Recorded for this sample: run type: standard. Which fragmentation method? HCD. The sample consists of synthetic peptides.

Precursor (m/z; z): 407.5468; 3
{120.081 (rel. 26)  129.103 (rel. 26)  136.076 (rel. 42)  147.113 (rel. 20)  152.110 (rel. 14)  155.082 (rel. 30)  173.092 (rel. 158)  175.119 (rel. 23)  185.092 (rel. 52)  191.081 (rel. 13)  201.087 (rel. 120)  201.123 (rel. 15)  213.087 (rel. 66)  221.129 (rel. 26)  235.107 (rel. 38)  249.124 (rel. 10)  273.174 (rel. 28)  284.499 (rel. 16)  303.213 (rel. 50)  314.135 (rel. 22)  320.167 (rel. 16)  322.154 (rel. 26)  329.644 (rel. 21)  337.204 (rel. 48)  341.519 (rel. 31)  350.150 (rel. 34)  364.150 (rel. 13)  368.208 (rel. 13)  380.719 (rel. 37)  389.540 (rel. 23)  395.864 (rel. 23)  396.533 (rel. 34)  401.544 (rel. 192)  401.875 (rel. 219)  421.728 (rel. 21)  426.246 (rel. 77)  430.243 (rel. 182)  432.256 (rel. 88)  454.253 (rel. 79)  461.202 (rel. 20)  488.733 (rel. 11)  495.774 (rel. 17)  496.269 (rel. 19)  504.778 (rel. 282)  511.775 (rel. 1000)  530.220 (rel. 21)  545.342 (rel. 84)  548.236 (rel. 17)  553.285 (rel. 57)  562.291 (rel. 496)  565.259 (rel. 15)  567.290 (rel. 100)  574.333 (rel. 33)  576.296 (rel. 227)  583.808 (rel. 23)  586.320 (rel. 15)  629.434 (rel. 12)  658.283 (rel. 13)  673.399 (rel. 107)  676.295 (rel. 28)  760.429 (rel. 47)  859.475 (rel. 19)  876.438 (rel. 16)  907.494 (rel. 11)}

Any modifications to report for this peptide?
No, nothing to report.

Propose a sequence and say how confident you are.
PDTFSQLEKR (confidence 99%)

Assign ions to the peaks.
120.08 [immonium F] | 152.11 [y2++] | 175.12 [y1] | 185.09 [a2] | 213.09 [b2] | 221.13 [TF-CO internal] | 235.11 [FS internal] | 249.12 [TF internal] | 273.17 [y4++] | 303.21 [y2] | 314.14 [b3] | 337.20 [y5++] | 364.15 [DTF internal] | 380.72 [y6++] | 401.54 [prec-H2O+++] | 401.88 [prec-NH3+++] | 432.26 [y3] | 454.25 [y7++] | 461.20 [b4] | 495.77 [y8-H2O++] | 496.27 [y8-NH3++] | 504.78 [y8++] | 530.22 [b5-H2O] | 545.34 [y4] | 548.24 [b5] | 553.29 [y9-H2O++] | 562.29 [y9++] | 658.28 [b6-H2O] | 673.40 [y5] | 676.30 [b6] | 760.43 [y6] | 907.49 [y7]

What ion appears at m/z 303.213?
That's y2 at m/z 303.213, in other words the last 2 residues (KR), charge 1+.

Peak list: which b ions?
b2, b3, b4, b5 and b6.

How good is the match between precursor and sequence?
Theory gives m/z 407.5472; the error is then -0.9 ppm.

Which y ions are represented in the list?
y1, y2, y3, y4, y5, y6, y7, y8 and y9.